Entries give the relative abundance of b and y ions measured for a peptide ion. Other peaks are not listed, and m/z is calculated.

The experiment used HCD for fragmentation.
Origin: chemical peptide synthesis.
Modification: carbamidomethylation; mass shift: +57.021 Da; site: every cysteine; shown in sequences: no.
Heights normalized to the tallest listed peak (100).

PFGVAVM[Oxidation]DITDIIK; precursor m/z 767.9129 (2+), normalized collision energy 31
147.113 26 y(1)
245.128 65 b(2)
260.197 29 y(2)
302.150 100 b(3)
373.281 16 y(3)
401.218 64 b(4)
472.255 50 b(5)
482.755 4 y(8)++
488.308 12 y(4)
532.289 5 y(9)++
567.807 4 y(10)++
571.324 27 b(6)
589.356 21 y(5)
617.342 3 y(11)++
645.852 2 y(12)++
702.440 16 y(6)
718.359 7 b(7)
719.387 13 y(13)++
817.467 25 y(7)
833.386 14 b(8)
946.470 9 b(9)
964.502 57 y(8)
1047.518 4 b(10)
1063.570 51 y(9)
1134.608 94 y(10)
1162.545 27 b(11)
1233.676 12 y(11)
1275.629 10 b(12)
1290.697 59 y(12)
1437.766 13 y(13)

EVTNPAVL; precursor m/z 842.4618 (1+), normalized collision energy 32
231.170 29 y(2)
302.207 4 y(3)
330.166 33 b(3)
399.260 100 y(4)
444.209 35 b(4)
513.303 5 y(5)
541.262 14 b(5)
612.299 37 b(6)
711.367 21 b(7)

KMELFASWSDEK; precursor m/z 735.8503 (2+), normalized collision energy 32
147.113 46 y(1)
260.143 33 b(2)
276.155 85 y(2)
389.185 33 b(3)
391.182 31 y(3)
478.214 72 y(4)
502.269 31 b(4)
649.338 21 b(5)
664.294 49 y(5)
720.375 23 b(6)
751.326 74 y(6)
807.407 15 b(7)
822.363 87 y(7)
969.431 100 y(8)
993.486 8 b(8)
1080.518 5 b(9)
1082.515 54 y(9)
1195.545 26 b(10)
1211.558 80 y(10)
1324.588 10 b(11)
1342.598 64 y(11)